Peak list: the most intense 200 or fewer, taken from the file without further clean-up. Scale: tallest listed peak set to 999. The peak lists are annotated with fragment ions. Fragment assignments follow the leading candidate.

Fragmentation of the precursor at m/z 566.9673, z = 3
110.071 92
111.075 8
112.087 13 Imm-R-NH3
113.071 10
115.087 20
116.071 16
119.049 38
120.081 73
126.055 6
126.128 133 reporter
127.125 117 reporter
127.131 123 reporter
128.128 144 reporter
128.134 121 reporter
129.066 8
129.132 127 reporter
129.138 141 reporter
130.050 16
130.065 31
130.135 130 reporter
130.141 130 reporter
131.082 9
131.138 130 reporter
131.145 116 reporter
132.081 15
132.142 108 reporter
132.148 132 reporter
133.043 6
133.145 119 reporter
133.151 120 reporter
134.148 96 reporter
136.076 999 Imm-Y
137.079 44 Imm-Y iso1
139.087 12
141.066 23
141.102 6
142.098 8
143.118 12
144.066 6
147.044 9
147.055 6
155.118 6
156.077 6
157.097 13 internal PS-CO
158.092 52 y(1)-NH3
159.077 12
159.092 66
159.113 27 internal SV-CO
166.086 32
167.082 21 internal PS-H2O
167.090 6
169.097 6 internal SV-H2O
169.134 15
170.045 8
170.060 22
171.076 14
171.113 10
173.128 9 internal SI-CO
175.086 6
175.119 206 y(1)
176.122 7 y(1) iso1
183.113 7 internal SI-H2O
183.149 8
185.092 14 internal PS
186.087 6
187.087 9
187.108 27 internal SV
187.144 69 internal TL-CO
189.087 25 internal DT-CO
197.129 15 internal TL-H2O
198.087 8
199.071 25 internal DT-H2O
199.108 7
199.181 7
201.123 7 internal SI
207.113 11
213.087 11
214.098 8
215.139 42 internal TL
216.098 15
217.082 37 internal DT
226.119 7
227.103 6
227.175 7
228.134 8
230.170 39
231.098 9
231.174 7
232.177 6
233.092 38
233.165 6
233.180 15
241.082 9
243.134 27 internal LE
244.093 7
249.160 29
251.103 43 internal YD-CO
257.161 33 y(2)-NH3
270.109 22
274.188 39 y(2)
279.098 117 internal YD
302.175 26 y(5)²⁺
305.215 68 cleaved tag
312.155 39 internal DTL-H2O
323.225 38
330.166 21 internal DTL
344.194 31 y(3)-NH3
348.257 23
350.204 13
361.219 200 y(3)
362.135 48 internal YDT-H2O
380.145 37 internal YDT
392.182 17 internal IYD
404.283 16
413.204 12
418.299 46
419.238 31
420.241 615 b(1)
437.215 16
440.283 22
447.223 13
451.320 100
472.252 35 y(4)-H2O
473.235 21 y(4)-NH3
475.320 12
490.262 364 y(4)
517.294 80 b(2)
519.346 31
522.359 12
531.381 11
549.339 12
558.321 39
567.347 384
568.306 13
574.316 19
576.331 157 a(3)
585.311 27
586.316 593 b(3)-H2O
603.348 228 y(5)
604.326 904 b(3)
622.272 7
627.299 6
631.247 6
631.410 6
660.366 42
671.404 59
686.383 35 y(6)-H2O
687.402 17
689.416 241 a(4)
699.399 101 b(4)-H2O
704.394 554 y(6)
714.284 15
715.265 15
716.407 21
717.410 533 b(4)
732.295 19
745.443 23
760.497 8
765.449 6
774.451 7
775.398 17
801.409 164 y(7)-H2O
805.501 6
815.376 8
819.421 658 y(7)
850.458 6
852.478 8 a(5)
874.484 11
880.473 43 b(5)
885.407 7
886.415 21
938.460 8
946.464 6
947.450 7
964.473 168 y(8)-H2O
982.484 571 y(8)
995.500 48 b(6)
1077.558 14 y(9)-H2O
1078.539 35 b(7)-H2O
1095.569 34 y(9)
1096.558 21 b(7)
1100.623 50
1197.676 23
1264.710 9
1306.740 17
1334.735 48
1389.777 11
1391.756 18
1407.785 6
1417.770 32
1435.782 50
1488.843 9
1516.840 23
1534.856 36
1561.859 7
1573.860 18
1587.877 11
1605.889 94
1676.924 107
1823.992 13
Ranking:
* (tmtpro)-DPSIYDTLESVR 0.99
Modified residues: a TMTpro tag on the N-terminus; Formula: C68[13C]7H120N16[15N]2O26; Precursor error: +0.2 ppm; Share of listed intensity explained: 79%; Backbone bonds with an ion: 11 of 11; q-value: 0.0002; Stretches of unproven order: none

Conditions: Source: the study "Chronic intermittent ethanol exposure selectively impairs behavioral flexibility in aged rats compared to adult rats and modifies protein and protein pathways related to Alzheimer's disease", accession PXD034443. The specimen is from Rattus norvegicus. Conditions of this sample: material: hippocampus; time: young adult (8 weeks old at start); tmt mix: ethanol gavage and water gavage rats; fraction: 16. Digestion protease: trypsin. The measurements were made on Q Exactive HF.